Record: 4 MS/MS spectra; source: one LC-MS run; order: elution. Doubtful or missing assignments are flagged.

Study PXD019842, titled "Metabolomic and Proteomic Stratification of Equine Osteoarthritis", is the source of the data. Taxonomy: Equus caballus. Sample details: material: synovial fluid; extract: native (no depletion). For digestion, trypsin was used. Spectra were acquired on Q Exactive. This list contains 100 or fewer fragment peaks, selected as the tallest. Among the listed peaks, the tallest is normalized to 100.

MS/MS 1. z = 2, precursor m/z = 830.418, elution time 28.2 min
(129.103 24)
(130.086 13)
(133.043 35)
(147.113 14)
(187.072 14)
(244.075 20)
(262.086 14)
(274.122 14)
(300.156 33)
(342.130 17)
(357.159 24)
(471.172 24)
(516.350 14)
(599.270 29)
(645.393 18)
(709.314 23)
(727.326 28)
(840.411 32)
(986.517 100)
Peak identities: 147.113 = y1, 516.350 = y4, 645.393 = y5, 986.517 = y8, 187.072 = b2, 300.156 = b3, 129.103 = y1-H2O, 130.086 = y1-NH3, 244.075 = C(+57.02)T-H2O internal, 262.086 = C(+57.02)T internal, 274.122 = IC(+57.02) internal, 342.130 = PED internal, 471.172 = PEDE internal, 599.270 = PEDEK internal, 727.326 = PEDEKQ internal, 133.043 = Imm-C(cam)
Proposed sequence: ADIC(+57.02)TLPEDEKQIK (90%)
Protein: Albumin (ALB, P35747)
Residues: 534-547

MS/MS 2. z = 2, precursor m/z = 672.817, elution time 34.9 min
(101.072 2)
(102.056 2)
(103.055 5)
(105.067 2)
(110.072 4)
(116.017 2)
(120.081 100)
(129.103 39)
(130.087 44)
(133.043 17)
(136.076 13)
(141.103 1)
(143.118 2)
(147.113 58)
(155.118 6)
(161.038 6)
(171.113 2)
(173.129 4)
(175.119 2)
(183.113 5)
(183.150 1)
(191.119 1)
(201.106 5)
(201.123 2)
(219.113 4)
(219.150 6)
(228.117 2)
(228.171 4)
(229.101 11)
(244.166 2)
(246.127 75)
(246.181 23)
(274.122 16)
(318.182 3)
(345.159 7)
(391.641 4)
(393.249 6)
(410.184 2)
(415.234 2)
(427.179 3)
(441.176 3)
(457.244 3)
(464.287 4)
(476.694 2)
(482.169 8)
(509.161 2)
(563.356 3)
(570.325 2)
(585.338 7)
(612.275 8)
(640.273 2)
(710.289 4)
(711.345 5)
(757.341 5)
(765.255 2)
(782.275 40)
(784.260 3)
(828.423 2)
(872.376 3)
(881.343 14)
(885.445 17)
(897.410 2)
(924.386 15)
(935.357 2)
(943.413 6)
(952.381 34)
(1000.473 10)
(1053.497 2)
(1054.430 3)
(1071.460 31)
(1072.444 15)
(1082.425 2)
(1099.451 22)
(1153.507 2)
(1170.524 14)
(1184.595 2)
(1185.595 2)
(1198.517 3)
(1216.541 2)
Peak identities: 147.113 = y1, 246.181 = y2, 393.249 = y3, 464.287 = y4, 563.356 = y5, 828.423 = y8, 885.445 = y9, 1000.473 = y10, 1184.595 = y12, 274.122 = b2, 345.159 = b3, 782.275 = b8, 881.343 = b9, 952.381 = b10, 1099.451 = b11, 1198.517 = b12, 129.103 = y1-H2O, 130.087 = y1-NH3, 228.171 = y2-H2O, 1053.497 = y11-H2O, 133.043 = a1, 246.127 = a2, 924.386 = a10, 1071.460 = a11, 1170.524 = a12, 143.118 = VA-CO internal, 171.113 = VA internal, 191.119 = AF-CO internal, 219.113 = AF internal, 318.182 = VAF internal, 120.081 = Imm-F, 1185.595 = y12 13C
Proposed sequence: C(+57.02)LADGAGDVAFVK and a sodium ion in place of a proton (+21.982 Da), position not fixed by the fragments (90%)

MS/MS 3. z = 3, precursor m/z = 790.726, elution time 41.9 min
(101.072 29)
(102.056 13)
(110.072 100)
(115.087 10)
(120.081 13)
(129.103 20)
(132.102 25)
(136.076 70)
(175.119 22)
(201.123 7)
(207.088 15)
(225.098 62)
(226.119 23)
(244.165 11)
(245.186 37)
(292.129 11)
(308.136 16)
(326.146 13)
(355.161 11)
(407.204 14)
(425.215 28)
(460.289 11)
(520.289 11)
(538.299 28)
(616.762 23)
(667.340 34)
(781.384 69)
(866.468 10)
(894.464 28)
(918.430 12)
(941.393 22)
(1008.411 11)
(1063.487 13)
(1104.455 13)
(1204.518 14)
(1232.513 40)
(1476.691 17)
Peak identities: 132.102 = y1, 245.186 = y2, 1476.691 = y12, 225.098 = b2, 326.146 = b3, 425.215 = b4, 538.299 = b5, 667.340 = b6, 781.384 = b7, 894.464 = b8, 1063.487 = b18++, 207.088 = b2-H2O, 308.136 = b3-H2O, 407.204 = b4-H2O, 520.289 = b5-H2O, 866.468 = a8, 201.123 = TV internal, 226.119 = PQ internal, 292.129 = YQ internal, 355.161 = PQE internal, 101.072 = Imm-Q, 102.056 = Imm-E, 110.072 = Imm-H, 136.076 = Imm-Y
Proposed sequence: HSTVLENLPQEADRDEYQLL (90%)

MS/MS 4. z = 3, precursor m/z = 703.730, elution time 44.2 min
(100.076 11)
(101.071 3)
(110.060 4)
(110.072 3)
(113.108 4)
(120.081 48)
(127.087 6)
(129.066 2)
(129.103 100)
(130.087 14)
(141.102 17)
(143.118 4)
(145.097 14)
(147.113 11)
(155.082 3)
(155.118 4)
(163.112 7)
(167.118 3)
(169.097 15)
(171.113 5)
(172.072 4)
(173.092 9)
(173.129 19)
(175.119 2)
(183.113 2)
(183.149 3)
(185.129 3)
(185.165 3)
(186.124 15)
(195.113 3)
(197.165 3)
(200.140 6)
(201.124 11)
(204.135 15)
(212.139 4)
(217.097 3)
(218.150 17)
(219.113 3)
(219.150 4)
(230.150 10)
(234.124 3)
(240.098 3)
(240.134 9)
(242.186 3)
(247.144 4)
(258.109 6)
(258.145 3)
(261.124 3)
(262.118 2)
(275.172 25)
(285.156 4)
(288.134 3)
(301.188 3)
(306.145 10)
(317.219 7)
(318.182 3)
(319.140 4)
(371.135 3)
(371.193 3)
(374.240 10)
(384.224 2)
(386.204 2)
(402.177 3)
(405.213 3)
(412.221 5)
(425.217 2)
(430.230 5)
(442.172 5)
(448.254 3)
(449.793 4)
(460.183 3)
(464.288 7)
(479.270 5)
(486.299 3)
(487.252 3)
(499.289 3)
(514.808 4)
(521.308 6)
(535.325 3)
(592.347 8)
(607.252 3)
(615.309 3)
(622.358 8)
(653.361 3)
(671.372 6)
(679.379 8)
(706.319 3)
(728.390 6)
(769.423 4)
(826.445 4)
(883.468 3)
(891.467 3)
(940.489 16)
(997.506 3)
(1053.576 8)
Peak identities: 147.113 = y1, 218.150 = y2, 317.219 = y3, 464.288 = y4, 535.325 = y5, 622.358 = y6, 769.423 = y7, 883.468 = y8, 940.489 = y9, 1053.576 = y10, 173.092 = b2, 301.188 = b3, 430.230 = b4, 671.372 = b6, 479.270 = b8++, 129.103 = y1-H2O, 130.087 = y1-NH3, 200.140 = y2-H2O, 201.124 = y2-NH3, 155.082 = b2-H2O, 412.221 = b4-H2O, 653.361 = b6-H2O, 145.097 = a2, 285.156 = LGN internal, 288.134 = FSA-H2O internal, 306.145 = FSA internal, 318.182 = AFV internal, 319.140 = GNF internal, 371.193 = EQL internal, 384.224 = VLGN internal, 386.204 = KEQ internal, 405.213 = SAFV internal, 487.252 = TKEQ internal, 499.289 = KEQL internal, 101.071 = Imm-Q, 120.081 = Imm-F
Proposed sequence: ATKEQLK(+57.02)TVLGNFSAFVAK (60%); alternatively ATKE(+57.02)QLKTVLGNFSAFVAK (5%); alternatively anything else (35%)
Localization is not certain.